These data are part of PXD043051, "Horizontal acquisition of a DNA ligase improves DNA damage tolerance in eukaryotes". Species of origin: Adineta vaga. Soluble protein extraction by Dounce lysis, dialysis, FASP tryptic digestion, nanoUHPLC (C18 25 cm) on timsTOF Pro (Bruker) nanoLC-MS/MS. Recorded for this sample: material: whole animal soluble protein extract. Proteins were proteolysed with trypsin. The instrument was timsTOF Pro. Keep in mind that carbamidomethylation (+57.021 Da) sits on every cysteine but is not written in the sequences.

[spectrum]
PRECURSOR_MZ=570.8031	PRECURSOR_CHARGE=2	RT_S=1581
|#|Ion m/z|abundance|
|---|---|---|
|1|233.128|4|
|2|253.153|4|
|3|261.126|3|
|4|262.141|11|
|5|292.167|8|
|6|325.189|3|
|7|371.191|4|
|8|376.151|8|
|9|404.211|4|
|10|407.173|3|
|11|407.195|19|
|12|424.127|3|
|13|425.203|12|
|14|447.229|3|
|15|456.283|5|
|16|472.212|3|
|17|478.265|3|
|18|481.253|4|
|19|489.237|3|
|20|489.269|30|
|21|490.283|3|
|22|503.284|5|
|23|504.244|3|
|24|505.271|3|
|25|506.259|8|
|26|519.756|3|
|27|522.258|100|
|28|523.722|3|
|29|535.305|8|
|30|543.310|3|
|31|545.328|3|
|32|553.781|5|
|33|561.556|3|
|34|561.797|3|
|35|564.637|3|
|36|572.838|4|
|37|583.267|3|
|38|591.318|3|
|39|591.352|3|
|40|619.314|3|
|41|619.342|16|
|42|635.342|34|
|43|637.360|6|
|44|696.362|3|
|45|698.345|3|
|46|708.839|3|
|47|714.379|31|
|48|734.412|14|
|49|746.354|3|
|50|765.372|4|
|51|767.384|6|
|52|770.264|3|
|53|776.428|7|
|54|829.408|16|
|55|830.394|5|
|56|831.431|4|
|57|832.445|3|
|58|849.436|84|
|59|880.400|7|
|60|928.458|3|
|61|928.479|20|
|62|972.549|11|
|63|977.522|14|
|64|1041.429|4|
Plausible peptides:
  YKDVLPYDK, confident
Chemical formula: C54H81N11O16; Calculated mass: 1139.5863 Da; Explained intensity: 63%; Bonds covered: 7 of 8; Neutral mass: 1139.592 Da; Residues the ladder does not order: D8-K9
Assigned peaks:
- 262.141: y2+
- 425.203: y3+
- 522.258: y4+
- 635.342: y5+
- 734.412: y6+
- 849.436: y7+
- 977.522: y8+
- 489.269: y8++
- 292.167: b2+
- 407.195: b3+
- 506.259: b4+
- 619.342: b5+
- 504.244: y4-H2O+
- 831.431: y7-H2O+
- 489.237: b4-NH3+
- 478.265: a4+
- 591.352: a5+
- 561.797: prec-H2O++
- 233.128: internal-PY-CO
- 261.126: internal-PY
- 376.151: internal-PYD
- 456.283: internal-KDVL